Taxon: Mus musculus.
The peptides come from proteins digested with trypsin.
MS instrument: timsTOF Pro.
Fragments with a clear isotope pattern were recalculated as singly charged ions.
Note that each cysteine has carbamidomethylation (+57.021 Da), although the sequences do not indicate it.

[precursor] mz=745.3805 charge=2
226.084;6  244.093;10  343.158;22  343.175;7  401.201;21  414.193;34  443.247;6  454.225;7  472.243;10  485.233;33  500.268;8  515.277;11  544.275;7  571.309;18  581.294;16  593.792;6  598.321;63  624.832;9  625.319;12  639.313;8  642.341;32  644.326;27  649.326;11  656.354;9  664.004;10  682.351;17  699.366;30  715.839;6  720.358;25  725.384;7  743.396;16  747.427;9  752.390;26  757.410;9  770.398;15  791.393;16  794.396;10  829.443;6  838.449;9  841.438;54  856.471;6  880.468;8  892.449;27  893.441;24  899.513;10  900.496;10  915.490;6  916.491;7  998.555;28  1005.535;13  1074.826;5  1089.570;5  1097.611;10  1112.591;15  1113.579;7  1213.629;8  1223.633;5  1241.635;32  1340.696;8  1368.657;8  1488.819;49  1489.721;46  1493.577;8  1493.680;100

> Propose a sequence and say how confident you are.
NEVAALTAAGK(hib)EVM, 90%

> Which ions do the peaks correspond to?
649.326 y5, 720.358 y6, 791.393 y7, 892.449 y8, 1005.535 y9, 244.093 b2, 343.158 b3, 414.193 b4, 485.233 b5, 598.321 b6, 699.366 b7, 770.398 b8, 841.438 b9, 1112.591 b11, 1241.635 b12, 1340.696 b13, 226.084 b2-H2O, 581.294 b6-NH3, 682.351 b7-NH3, 752.390 b8-H2O, 880.468 b10-H2O, 1223.633 b12-H2O, 401.201 internal GK(hib)E, 443.247 internal K(hib)EV, 500.268 internal GK(hib)EV

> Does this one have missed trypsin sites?
No.

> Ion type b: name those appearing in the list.
b2, b3, b4, b5, b6, b7, b8, b9, b11, b12 and b13.

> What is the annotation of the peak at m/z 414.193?
At m/z 414.193: b4, corresponding to the first 4 residues (NEVA), charge 1+.